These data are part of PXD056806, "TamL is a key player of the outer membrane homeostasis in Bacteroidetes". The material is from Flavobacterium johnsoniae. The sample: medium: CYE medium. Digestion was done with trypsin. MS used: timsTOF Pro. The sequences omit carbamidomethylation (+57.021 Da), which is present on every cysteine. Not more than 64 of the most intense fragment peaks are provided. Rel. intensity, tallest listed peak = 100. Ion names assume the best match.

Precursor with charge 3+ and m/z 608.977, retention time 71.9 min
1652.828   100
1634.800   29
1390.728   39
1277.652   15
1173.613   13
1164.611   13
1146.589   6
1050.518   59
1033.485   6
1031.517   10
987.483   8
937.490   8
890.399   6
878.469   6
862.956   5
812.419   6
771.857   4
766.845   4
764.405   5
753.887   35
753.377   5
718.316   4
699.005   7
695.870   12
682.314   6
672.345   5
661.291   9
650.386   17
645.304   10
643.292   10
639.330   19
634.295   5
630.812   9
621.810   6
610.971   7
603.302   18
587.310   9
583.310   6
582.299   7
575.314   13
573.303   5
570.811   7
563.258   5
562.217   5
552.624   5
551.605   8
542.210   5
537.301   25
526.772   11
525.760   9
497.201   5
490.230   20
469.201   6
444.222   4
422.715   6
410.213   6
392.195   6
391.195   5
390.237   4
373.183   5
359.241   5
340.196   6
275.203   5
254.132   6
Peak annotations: y2 +KK = 275.203, y3 +D = 390.237, y4 +F = 537.301, y5 +L = 650.386, y7 +NN = 878.469, y9 +N(deam)G = 1050.518, y9²⁺ = 525.760, y10²⁺ +L = 582.299, y11 +N = 1277.652, y11²⁺ = 639.330, y12 +I = 1390.728, y12²⁺ = 695.870, y13²⁺ +D = 753.377, y14 +F = 1652.828, y9-NH3 = 1033.485, y10-NH3 = 1146.589, y10-H2O²⁺ = 573.303, y11-NH3²⁺ = 630.812, y14-H2O = 1634.800, precursor-NH3³⁺ = 603.302, int. FDK = 391.195, int. FDIN = 490.230
Best hit: TAFDINLN(deam)GNNLFDKK, probability 80%; alternatively TAFDINLNGNN(deam)LFDKK, probability 5%
Protein match: Iron complex outermembrane recepter protein (SAMN05444388_101631, A0A1M5H058); Neutral mass: 1823.909 Da